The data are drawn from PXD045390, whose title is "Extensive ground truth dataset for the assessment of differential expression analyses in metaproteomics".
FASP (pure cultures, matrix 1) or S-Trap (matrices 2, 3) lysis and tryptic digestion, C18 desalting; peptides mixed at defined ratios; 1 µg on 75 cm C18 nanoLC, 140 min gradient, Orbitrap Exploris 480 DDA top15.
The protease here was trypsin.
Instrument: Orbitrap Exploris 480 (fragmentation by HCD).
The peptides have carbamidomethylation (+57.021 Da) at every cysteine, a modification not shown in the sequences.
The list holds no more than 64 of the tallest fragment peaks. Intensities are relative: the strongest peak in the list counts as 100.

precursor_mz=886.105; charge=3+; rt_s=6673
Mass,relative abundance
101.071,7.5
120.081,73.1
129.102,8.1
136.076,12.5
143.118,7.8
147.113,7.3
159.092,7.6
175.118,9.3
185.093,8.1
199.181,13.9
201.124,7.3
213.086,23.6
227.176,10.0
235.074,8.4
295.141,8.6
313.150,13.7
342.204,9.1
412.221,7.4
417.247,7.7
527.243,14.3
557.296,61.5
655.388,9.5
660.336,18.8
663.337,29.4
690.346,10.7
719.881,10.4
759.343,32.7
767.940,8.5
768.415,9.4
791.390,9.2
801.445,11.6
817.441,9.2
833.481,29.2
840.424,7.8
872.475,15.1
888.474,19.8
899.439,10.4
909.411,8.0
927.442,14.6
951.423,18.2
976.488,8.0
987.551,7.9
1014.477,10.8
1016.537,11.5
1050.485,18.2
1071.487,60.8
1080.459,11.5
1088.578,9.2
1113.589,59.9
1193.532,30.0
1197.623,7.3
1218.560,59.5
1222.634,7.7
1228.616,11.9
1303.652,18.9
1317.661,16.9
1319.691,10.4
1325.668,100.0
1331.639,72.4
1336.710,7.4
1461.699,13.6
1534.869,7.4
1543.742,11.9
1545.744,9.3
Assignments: y1 +K 147.113; y5 417.247; y9 801.445; y10 +A 872.475; y12 +GS 1016.537; y13 +P 1113.589; y13 2+ 557.296; y14 +D 1228.616; y15 +P 1325.668; y15 2+ 663.337; y16 2+ +L 719.881; b6 759.343; b8 +PA 927.442; b9 +S 1014.477; b10 +G 1071.487; b11 +F 1218.560; b12 +L 1331.639; y1-H2O 129.102; y2-NH3 201.124; b10-H2O 2+ 527.243; a8 899.439; a12 1303.652; internal-DP-CO 185.093; internal-DP 213.086; internal-PASG 313.150; imm(F) 120.081
Proposed sequence: RLVDCDPASGFLPDPGSAEAALAAGAK
How sure: 99%
Modified residues: only the fixed ones
Molecular formula: C114H182N32O39S
Explained intensity: 63%
Bond coverage: 13 of 26
Species: Rhizobium johnstonii
Observed mass: 2655.293 Da
Order taken from the database: R1-D6, P7-A8, G16-S17, E19-L22, A23-A26
Apparently also in the isolation window: HFPPDGAWDGLPSQVVCTGIESER, charge 3, m/z 885.42; its peaks: y1 175.118; y6 690.346; y7 791.390; y8 951.423; y9 1050.485; b10 1080.459; b11 1193.532; y13 1461.699